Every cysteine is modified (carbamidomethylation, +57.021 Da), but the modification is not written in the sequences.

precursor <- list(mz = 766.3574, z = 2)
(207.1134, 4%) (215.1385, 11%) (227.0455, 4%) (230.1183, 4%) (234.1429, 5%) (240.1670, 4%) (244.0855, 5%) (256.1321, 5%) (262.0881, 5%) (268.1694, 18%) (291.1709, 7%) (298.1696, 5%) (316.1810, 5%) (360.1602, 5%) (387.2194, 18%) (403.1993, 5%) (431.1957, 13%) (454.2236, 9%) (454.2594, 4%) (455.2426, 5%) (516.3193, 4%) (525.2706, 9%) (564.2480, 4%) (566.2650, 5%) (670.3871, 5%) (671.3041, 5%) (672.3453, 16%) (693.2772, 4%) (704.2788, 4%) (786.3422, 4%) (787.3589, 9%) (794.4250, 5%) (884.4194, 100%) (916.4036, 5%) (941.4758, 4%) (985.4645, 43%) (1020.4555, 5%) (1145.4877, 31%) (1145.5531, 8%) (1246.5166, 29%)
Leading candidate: ATLTCTPDFAYGSK
Posterior probability: 0.99
Modifications: only the fixed ones; Chemical formula: C67H102N16O23S; Calculated mass: 1530.7024 Da; Share of listed intensity explained: 71%; Cleavages seen: 10 of 13; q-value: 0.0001; Precursor neutral mass: 1530.700 Da; Order taken from the database: A1-L3, S13-K14
Annotated peaks:
internal-TL	215.1385
y2	234.1429
b3-H2O	268.1694
y3	291.1709
b4	387.2194
y4	454.2236
y5	525.2706
y10-H2O^2	564.2480
y12-H2O^2	671.3041
y6	672.3453
y7	787.3589
y8	884.4194
y9	985.4645
y10	1145.4877
y11	1246.5166

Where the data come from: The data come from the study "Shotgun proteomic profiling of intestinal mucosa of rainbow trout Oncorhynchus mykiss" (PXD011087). Species of origin: Oncorhynchus mykiss. Rainbow trout were bath-exposed to Yersinia ruckeri biotype 1 (CSF007-82) or biotype 2 (A7959-11), or mock-exposed to sterile broth, and the posterior intestinal mucosa was sampled to profile proteome changes. Pools of three fish form three biological replicates per group; these runs are the information-dependent acquisition runs at 3 days post exposure. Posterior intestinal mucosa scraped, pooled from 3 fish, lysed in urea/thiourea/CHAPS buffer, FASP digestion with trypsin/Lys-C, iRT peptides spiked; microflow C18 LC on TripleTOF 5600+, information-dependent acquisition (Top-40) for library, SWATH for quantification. Sample conditions: material: posterior intestinal mucosa; treatment: mock exposure (sterile tryptic soya broth); time: 3 days post exposure; extract: FASP tryptic digest. Digestion enzyme: trypsin. The data come from TripleTOF 5600.